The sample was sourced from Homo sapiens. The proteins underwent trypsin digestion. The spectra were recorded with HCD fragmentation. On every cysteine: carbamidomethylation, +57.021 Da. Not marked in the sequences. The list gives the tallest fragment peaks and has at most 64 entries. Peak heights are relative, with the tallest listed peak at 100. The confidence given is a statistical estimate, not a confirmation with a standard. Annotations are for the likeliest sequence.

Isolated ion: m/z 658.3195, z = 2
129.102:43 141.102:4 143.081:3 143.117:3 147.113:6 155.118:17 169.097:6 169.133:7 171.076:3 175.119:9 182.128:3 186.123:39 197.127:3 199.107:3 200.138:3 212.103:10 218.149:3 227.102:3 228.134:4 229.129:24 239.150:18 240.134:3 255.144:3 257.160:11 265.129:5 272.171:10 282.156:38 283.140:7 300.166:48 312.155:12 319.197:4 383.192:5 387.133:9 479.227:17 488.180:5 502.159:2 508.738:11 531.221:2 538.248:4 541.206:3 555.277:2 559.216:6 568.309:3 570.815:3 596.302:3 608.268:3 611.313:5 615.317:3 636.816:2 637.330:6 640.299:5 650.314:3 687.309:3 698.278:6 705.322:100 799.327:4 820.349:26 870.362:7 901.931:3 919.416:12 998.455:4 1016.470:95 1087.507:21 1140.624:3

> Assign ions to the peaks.
  147.113 y1+
  218.149 y2+
  319.197 y3+
  479.227 y4+
  608.268 y5+
  705.322 y6+
  820.349 y7+
  919.416 y8+
  1016.470 y9+
  508.738 y9++
  1087.507 y10+
  229.129 b2+
  300.166 b3+
  611.313 b6+
  129.102 y1-H2O+
  200.138 y2-H2O+
  687.309 y6-H2O+
  998.455 y9-H2O+
  212.103 b2-NH3+
  282.156 b3-H2O+
  283.140 b3-NH3+
  272.171 a3+
  141.102 int AP-CO
  169.097 int AP
  169.133 int PV-CO
  197.127 int PV
  199.107 int PE-CO
  227.102 int PE
  312.155 int PVD
  383.192 int APVD
  387.133 int PEC
  488.180 int PECT
  502.159 int DPEC
  538.248 int PVDPE
  559.216 int PECTA
  698.278 int PVDPEC

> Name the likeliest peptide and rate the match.
[+43.0058]-GKAPVDPECTAK
ID confidence: 99%
Lower-ranked matches: nothing close

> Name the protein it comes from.
Poly [ADP-ribose] polymerase 2 (PARP2, Q9UGN5), residues 90 to 101.